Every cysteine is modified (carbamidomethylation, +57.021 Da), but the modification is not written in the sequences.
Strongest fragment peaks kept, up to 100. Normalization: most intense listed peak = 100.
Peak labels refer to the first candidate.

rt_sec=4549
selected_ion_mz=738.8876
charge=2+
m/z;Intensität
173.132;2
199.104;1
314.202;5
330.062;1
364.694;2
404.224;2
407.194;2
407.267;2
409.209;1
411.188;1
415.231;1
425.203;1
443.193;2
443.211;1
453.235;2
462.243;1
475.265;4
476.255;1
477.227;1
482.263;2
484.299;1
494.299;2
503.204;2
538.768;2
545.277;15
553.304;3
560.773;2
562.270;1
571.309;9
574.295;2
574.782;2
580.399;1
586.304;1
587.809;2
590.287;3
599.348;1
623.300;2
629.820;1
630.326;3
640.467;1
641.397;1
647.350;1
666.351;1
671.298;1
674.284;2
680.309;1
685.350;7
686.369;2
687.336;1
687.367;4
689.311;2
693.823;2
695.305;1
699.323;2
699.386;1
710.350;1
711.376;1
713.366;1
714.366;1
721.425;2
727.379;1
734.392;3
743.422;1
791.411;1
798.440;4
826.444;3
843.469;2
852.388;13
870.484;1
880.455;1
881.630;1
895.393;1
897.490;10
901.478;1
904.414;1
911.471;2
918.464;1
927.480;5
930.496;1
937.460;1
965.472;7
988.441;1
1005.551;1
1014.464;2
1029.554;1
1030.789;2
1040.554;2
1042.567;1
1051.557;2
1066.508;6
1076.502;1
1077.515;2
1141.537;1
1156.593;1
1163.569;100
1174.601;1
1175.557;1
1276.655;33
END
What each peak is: y4 at 404.224, y5 +A at 475.265, y6 +D at 590.287, y8 +DF at 852.388, y9 +L at 965.472, y10 +T at 1066.508, y11 +P at 1163.569, y12 +L at 1276.655, b3 +SLL at 314.202, y12-H2O++ at 629.820, y12-NH3++ at 630.326, y13-H2O++ at 686.369, b5-H2O at 494.299, a2 at 173.132, int PTLDFD at 689.311
Possible sequences: {"SLLPTLDFDAAASR": 0.99}
PTMs: none; Precursor mass error: -0.9 ppm; Bond coverage: 8 of 13; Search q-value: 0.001; Peptide ends: one end was not made by the enzyme; Residues whose order the peaks leave open: S1-L2, D7-F8, A11-R14

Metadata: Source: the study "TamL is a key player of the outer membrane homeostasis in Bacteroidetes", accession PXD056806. The sample comes from Flavobacterium johnsoniae. Experimental condition: medium: CYE medium. Digest: trypsin. The spectra were recorded on timsTOF Pro.